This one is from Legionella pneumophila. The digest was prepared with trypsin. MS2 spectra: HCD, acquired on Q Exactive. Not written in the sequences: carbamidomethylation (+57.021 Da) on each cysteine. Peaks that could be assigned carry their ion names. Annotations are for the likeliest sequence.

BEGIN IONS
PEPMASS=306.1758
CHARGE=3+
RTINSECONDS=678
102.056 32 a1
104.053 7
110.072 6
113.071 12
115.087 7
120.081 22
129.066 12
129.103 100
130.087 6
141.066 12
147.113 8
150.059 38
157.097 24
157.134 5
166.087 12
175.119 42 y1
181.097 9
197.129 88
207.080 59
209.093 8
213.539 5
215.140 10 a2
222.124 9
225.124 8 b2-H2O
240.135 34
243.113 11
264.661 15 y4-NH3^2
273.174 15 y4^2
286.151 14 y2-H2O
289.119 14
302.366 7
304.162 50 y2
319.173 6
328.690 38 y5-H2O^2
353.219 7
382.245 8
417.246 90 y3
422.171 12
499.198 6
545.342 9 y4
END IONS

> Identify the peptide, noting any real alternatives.
#1 ELEKLER (confident)

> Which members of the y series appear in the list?
y1, y2, y3 and y4.

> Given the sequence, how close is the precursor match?
Error in ppm: +3.3 (calculated m/z 306.1748).

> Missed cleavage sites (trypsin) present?
Yes, 1; the enzyme did not cut after K4.